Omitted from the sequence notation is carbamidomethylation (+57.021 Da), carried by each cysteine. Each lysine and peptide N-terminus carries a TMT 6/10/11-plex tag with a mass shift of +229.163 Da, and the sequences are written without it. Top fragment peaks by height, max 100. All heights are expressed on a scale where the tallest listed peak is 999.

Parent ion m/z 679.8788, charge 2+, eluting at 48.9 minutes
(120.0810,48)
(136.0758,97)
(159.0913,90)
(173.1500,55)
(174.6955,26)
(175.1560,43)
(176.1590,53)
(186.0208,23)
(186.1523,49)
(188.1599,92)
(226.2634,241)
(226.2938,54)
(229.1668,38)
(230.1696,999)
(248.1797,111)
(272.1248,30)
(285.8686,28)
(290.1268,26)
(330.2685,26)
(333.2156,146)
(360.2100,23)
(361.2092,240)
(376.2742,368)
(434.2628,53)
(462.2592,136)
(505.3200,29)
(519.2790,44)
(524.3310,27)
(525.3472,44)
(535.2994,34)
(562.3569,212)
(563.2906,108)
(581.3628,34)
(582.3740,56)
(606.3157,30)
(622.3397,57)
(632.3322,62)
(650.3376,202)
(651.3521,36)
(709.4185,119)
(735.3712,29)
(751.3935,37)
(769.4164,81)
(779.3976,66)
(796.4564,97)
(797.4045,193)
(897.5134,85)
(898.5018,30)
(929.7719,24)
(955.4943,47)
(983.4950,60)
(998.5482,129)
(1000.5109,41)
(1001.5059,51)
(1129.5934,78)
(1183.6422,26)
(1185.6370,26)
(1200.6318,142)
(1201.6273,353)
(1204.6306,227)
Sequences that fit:
#1 MTTSFWK (prob. 0.99)
Modified residues: only the fixed ones
Formula: C58[13C]8H101N11[15N]2O15S
Bond coverage: 6 of 6
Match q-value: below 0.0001
Source protein: Large ribosomal subunit protein bL35m (MRPL35, Q9NZE8)
Protein's organism: Homo sapiens
Ion assignments: 120.0810 = imm(F), 159.0913 = imm(W), 230.1696 = intact tag, 333.2156 = a1, 361.2092 = b1, 376.2742 = y1, 434.2628 = a2, 462.2592 = b2, 562.3569 = y2, 622.3397 = a4, 632.3322 = b4-H2O, 650.3376 = b4, 709.4185 = y3, 769.4164 = a5, 779.3976 = b5-H2O, 796.4564 = y4, 797.4045 = b5, 897.5134 = y5, 955.4943 = a6, 983.4950 = b6, 998.5482 = y6

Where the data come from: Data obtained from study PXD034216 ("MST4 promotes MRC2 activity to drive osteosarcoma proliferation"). Material from Homo sapiens was analysed. Experimental condition: strain: SaOS-2; material: osteosarcoma cells; tmt mix: MST4 overexpression and empty vector control, three replicates each. Protease used: trypsin. Instrument and fragmentation method: Orbitrap Fusion, HCD.